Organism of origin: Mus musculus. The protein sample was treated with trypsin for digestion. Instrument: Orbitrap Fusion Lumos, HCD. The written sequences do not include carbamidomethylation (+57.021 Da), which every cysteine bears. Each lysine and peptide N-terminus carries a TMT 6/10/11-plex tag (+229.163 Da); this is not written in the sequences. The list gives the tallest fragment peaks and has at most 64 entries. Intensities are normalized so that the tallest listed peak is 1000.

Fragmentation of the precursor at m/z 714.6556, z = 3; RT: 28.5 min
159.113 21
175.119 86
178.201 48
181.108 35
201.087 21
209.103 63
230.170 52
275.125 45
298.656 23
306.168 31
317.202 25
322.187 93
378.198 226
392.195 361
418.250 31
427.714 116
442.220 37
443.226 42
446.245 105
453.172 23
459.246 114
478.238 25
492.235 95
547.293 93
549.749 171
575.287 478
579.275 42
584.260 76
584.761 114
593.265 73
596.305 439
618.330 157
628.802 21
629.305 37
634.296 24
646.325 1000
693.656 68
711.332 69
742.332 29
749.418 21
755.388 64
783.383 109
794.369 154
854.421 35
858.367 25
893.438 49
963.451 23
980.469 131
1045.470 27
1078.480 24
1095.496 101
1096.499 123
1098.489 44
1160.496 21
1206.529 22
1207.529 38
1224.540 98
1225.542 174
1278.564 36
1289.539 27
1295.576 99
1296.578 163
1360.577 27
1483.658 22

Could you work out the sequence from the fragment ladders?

The precursor ion (m/z 714.6556, charge 3+) has a neutral mass of 2140.945 Da.

From the C-terminus, the y series, with water plus one proton (19.018) as its origin:
y1 175.119: +156.101 = R
y2 322.187: +147.068 = F
y3 459.246: +137.059 = H
y4 596.305: +137.059 = H
y5 711.332: +115.027 = D
y6 858.367: +147.035 = M(+15.99)
Interval from the last y ion to the full peptide (MH+): 1283.59 = residues left unassigned

b ions in order from the N-terminus, measured from a proton (1.007):
b1 317.202: +316.195 = S with the terminal +229.16
b2 446.245: +129.043 = E
b3 575.287: +129.042 = E
b4 646.325: +71.038 = A
b5 783.383: +137.058 = H
b6 854.421: +71.038 = A
b8 1098.489: +244.068 = perhaps D + E (order unknown)

Between the cleavages of b 1098.489 and y 858.367, by the precursor mass: 186.10 = perhaps S + V (order unknown)

Together the steps give SEEAHA<gap 244.068><gap 186.10>M(ox)DHHFR, with each open stretch written as its mass.

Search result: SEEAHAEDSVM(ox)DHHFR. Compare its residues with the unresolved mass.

The gap of 244.068 is ED, calculated 244.070.
The gap of 186.10 is SV, calculated 186.100.
Peptide mass: 2140.944 Da (calculated).

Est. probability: 0.99
What each peak is: y1 175.119; y2 322.187; y3 459.246; y4 596.305; y4^2+ 298.656; y5 711.332; y6 858.367; b1 317.202; b2 446.245; b3 575.287; b4 646.325; b5 783.383; b5^2+ 392.195; b6 854.421; b6^2+ 427.714; b7^2+ 492.235; b8 1098.489; b8^2+ 549.749; b9^2+ 593.265; y3-NH3 442.220; y4-NH3 579.275; y6-CH4SO 794.369; y7-CH4SO 893.438; y8-CH4SO 980.469; y9-CH4SO 1095.496; y10-CH4SO 1224.540; y11-CH4SO 1295.576; b9-H2O^2+ 584.260; a2 418.250; a3 547.293; a4 618.330; a5 755.388; internal-AH-CO 181.108; internal-EA 201.087; internal-AH 209.103; internal-HH 275.125; internal-HAED 453.172; cleaved tag 230.170; y9-CH4SO isotope 1096.499